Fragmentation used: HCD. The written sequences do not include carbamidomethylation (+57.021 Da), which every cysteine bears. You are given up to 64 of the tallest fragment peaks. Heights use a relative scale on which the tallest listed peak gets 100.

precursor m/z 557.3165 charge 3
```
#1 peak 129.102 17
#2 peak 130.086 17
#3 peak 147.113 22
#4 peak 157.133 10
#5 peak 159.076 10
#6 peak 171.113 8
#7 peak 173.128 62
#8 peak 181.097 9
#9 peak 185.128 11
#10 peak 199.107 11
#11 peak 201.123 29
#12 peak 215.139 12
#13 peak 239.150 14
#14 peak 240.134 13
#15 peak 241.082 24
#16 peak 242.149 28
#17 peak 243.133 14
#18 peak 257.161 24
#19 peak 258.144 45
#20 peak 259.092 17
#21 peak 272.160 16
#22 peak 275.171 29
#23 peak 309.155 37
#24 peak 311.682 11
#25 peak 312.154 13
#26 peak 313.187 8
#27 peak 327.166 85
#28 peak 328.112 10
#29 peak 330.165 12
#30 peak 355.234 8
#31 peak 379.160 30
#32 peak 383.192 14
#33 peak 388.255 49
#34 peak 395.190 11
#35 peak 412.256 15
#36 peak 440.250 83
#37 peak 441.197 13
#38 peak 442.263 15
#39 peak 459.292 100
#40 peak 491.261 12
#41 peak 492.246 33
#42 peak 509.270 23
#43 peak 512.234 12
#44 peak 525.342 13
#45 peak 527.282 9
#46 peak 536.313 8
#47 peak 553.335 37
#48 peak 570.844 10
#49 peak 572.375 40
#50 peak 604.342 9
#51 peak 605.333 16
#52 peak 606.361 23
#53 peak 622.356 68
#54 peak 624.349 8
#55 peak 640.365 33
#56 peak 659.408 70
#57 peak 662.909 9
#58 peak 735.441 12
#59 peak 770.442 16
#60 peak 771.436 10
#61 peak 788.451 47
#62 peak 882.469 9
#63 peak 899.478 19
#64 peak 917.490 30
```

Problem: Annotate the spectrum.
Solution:
y1 147.113
y2 275.171
y3 388.255
y4 459.292
y5 572.375
y6 659.408
y7 788.451
y8 917.490
b2 199.107
b3 327.166
b4 440.250
b5 553.335
b6 640.365
y1-H2O 129.102
y1-NH3 130.086
y2-H2O 257.161
y2-NH3 258.144
y4-NH3 442.263
y7-H2O 770.442
y8-H2O 899.478
b2-H2O 181.097
b3-H2O 309.155
b5-NH3 536.313
b6-H2O 622.356
b7-H2O 735.441
a2 171.113
a4 412.256
a5 525.342
int LA-CO 157.133
int LS-CO 173.128
int LA 185.128
int LS 201.123
int IE-CO 215.139
int EE-H2O 241.082
int QL 242.149
int IE 243.133
int EE 259.092
int SLA 272.160
int SIE-H2O 312.154
int ALQ 313.187
int SIE 330.165
int QLL 355.234

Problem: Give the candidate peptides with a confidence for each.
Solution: PTQLLSIEESLALQK
ID confidence: 99%

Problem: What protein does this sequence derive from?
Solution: DNA-directed RNA polymerase II subunit GRINL1A (POLR2M, P0CAP2), residues 300 to 314.

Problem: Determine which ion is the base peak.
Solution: m/z: 459.292 | Ion: y4 | Description: the last 4 residues (ALQK), charge 1+